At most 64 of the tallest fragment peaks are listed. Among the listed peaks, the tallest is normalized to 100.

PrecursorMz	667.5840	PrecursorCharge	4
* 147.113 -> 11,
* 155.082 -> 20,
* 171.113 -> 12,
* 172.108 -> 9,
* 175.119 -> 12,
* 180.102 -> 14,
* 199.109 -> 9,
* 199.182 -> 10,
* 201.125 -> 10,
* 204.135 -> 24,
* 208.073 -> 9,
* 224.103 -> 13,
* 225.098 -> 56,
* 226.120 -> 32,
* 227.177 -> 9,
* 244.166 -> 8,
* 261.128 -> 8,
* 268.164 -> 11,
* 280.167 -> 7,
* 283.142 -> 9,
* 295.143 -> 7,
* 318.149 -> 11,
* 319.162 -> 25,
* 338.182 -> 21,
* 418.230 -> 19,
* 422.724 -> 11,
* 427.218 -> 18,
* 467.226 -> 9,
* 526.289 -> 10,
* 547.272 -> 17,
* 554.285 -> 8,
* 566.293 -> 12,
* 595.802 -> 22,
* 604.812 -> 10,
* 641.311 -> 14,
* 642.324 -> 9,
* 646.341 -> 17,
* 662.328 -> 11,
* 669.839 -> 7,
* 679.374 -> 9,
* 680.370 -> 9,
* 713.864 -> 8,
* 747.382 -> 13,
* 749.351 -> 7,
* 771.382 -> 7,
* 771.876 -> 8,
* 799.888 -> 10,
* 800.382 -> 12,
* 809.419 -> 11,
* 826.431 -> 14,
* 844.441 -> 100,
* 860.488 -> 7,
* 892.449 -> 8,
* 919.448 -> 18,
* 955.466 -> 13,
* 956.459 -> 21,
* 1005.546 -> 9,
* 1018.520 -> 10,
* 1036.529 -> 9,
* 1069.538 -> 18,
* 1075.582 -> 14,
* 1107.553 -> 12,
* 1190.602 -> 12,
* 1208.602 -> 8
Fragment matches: y1 = 147.11, y2 = 204.14, y3 = 319.16, y4 = 418.23, y5 = 547.27, y6 = 646.34, y7 = 747.38, y8 = 844.44, y8^2 = 422.72, b2 = 225.10, b3 = 338.18, b4 = 467.23, b5 = 566.29, b6 = 679.37, b9 = 1036.53, b10 = 1107.55, b10^2 = 554.29, b11 = 1208.60, b11^2 = 604.81, b13^2 = 713.86, b14^2 = 771.38, b15^2 = 799.89, y8-H2O = 826.43, y9-NH3 = 955.47, y15-H2O^2 = 771.88, b9-H2O = 1018.52, b11-H2O = 1190.60, b11-H2O^2 = 595.80, internal GP = 155.08, internal PT-CO = 171.11, internal PT = 199.11, internal TV = 201.13, internal PQ = 226.12, internal GPQ = 283.14, internal PTVE = 427.22, internal PTVEV = 526.29, internal PTVEVN[Deamidated] = 641.31, b15^2 M+1 = 800.38
Possible sequences:
- SHIEVIHGYATFADGPQPTVEVN[Deamidated]GK	0.99
Modifications: deamidation on N23; Elemental formula: C119H179N31O39; Calculated mass: 2666.2976 Da; Error: +3.5 ppm; Share of listed intensity explained: 70%; Cleavages seen: 19 of 24; Protein: Glutathione reductase (Gsr, A0A8I6A0A3); Residues: 145-169; Organism: Rattus norvegicus; Neutral mass: 2666.307 Da; Order not shown by the fragments: S1-H2, H7-Y9, F12-A13, P16-Q17

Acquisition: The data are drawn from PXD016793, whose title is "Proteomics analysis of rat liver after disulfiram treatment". Taxonomy: Rattus norvegicus. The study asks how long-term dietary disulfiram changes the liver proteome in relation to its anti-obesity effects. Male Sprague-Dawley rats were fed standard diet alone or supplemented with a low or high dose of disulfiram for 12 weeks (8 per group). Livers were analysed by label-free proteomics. Sample details: strain: Sprague-Dawley; material: liver; treatment: disulfiram; dose: 100 mg/kg body weight; medium: standard diet; time: 12 weeks. The enzyme used for digestion was trypsin. Measured on Q Exactive (HCD).